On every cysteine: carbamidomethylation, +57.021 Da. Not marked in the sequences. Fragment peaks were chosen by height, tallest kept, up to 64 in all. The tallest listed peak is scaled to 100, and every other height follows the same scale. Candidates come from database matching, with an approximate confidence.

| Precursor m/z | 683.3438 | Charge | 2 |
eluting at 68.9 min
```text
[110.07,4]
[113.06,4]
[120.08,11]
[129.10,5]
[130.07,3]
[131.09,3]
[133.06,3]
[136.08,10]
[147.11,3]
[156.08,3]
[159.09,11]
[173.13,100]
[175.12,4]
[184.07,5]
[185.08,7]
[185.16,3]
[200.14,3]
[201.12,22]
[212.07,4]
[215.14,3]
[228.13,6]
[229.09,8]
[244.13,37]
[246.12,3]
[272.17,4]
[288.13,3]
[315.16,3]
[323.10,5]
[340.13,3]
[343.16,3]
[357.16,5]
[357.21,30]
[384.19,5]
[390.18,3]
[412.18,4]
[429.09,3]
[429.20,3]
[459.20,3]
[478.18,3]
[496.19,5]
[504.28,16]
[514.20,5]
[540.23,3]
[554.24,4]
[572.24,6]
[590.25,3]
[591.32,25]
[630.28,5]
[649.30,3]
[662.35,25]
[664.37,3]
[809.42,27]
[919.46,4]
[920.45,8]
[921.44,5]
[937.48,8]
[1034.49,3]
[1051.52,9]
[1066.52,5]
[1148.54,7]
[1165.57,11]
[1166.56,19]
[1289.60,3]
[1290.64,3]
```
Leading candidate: SLNNQFASFID[Dehydrated]K - high, 90%
Theoretical neutral mass: 1364.6725 Da | Precursor error: +0.4 ppm | Explained intensity: 68% | Bonds covered: 10 of 11 | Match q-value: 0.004 | From protein: Keratin, type II cytoskeletal 1 (KRT1, P04264) | Location: 186-197 | Protein's organism: Homo sapiens
Matched peaks:
```text
[110.07,4] = unassigned
[113.06,4] = unassigned
[120.08,11] = immonium F
[129.10,5] = y1-H2O
[130.07,3] = unassigned
[131.09,3] = unassigned
[133.06,3] = unassigned
[136.08,10] = unassigned
[147.11,3] = y1
[156.08,3] = unassigned
[159.09,11] = unassigned
[173.13,100] = a2
[175.12,4] = unassigned
[184.07,5] = unassigned
[185.08,7] = unassigned
[185.16,3] = unassigned
[200.14,3] = LN-CO internal
[201.12,22] = b2
[212.07,4] = unassigned
[215.14,3] = unassigned
[228.13,6] = LN internal
[229.09,8] = NN internal
[244.13,37] = y2
[246.12,3] = unassigned
[272.17,4] = unassigned
[288.13,3] = unassigned
[315.16,3] = b3
[323.10,5] = unassigned
[340.13,3] = unassigned
[343.16,3] = unassigned
[357.16,5] = unassigned
[357.21,30] = y3
[384.19,5] = unassigned
[390.18,3] = NQF internal
[412.18,4] = b4-NH3
[429.09,3] = unassigned
[429.20,3] = b4
[459.20,3] = unassigned
[478.18,3] = unassigned
[496.19,5] = unassigned
[504.28,16] = y4
[514.20,5] = unassigned
[540.23,3] = b5-NH3
[554.24,4] = unassigned
[572.24,6] = unassigned
[590.25,3] = unassigned
[591.32,25] = y5
[630.28,5] = unassigned
[649.30,3] = unassigned
[662.35,25] = y6
[664.37,3] = unassigned
[809.42,27] = y7
[919.46,4] = y8-H2O
[920.45,8] = y8-NH3
[921.44,5] = unassigned
[937.48,8] = y8
[1034.49,3] = y9-NH3
[1051.52,9] = y9
[1066.52,5] = unassigned
[1148.54,7] = y10-NH3
[1165.57,11] = y10
[1166.56,19] = unassigned
[1289.60,3] = unassigned
[1290.64,3] = unassigned
```

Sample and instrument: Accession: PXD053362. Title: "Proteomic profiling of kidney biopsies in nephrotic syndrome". The sample derives from Homo sapiens. Sample conditions: material: laser-microdissected kidney biopsy tissue (FFPE); clinical group: idiopathic nephrotic syndrome. Protease for the digest: trypsin. For these measurements the instrument was Orbitrap Exploris 480 and fragmentation was done by HCD.